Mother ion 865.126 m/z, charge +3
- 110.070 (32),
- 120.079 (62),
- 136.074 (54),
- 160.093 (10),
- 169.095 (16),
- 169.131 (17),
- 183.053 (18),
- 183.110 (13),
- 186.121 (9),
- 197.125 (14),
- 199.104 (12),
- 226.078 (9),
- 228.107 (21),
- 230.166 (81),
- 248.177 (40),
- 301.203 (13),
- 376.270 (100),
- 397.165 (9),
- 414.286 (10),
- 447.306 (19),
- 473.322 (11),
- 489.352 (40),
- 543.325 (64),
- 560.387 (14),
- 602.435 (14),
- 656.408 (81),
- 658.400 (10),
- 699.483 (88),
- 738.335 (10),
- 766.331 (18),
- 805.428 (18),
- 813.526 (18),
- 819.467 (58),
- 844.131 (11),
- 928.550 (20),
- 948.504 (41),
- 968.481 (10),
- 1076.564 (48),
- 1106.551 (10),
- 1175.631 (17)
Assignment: (+229.16)-AIEIYEQVGANTM(+15.99)DNPLLK(+229.16) (confident)
Mods: a TMT 6/10/11-plex tag on the N-terminus, oxidation on M13 and a TMT 6/10/11-plex tag on K19; Elemental formula: C109[13C]8H191N25[15N]2O36S; Calculated mass: 2592.3875 Da; Share of listed intensity explained: 64%; Protein: Beta-soluble NSF attachment protein (Napb, P28663); Residues: 181-199; Neutral mass: 2592.356 Da; Residues whose order the peaks leave open: G9-M13
Identified fragments: 376.270 -> y1+ | 699.483 -> y4+ | 656.408 -> b4+ | 230.166 -> whole tag | 543.325 -> b3+ | 819.467 -> b5+ | 136.074 -> imm(Y) | 1076.564 -> b7+ | 948.504 -> b6+ | 489.352 -> y2+ | 928.550 -> y6+ | 813.526 -> y5+ | 1175.631 -> b8+ | 602.435 -> y3+ | 301.203 -> b1+ | 414.286 -> b2+

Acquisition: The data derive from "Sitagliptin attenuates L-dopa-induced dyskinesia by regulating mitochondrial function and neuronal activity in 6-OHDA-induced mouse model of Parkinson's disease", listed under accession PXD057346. Sample species: Mus musculus. Recorded for this sample: run type: fraction series; material: striatum; mixed conditions: vehicle + L-dopa and sitagliptin + L-dopa; fraction: fraction 01. Digest: trypsin. MS2 spectra: HCD, acquired on Orbitrap Exploris 240.